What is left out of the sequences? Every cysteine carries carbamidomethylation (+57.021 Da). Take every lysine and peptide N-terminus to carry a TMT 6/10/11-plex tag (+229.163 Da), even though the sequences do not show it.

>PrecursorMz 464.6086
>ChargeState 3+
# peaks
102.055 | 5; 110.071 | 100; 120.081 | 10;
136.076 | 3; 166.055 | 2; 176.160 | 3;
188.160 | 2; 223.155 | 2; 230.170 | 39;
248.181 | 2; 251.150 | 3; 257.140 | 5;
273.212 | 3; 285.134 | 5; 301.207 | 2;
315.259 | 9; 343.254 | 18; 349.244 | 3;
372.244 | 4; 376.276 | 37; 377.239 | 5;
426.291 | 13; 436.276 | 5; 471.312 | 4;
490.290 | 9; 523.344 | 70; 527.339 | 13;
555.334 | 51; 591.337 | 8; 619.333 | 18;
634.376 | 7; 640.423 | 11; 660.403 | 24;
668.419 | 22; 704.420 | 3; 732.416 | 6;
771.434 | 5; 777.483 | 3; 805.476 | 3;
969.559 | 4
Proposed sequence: LM[+15.9949]ELHFK
Probability: 99%
Mods: oxidation on M2; Mass error: -0.6 ppm; Share of listed intensity explained: 85%; Bond coverage: 6 of 6; Source protein: Beta-catenin-like protein 1 (CTNNBL1, Q8WYA6); Position in protein: 441-447; Species: Homo sapiens; Measured neutral mass: 1390.804 Da
Identified fragments: 102.055 is immonium E | 110.071 is immonium H | 120.081 is immonium F | 223.155 is int. LH-CO | 230.170 is whole tag | 251.150 is int. LH | 257.140 is int. HF-CO | 285.134 is int. HF | 315.259 is a(1)+ | 343.254 is b(1)+ | 376.276 is y(1)+ | 426.291 is b(2)-CH4SO+ | 490.290 is b(2)+ | 523.344 is y(2)+ | 555.334 is b(3)-CH4SO+ | 591.337 is a(3)+ | 619.333 is b(3)+ | 660.403 is y(3)+ | 668.419 is b(4)-CH4SO+ | 704.420 is a(4)+ | 732.416 is b(4)+ | 805.476 is b(5)-CH4SO+

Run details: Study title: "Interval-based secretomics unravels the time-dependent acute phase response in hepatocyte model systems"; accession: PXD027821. Taxon: Homo sapiens. Sample conditions: material: secretome (cell culture supernatant). The protease here was trypsin. Data acquired on Q Exactive.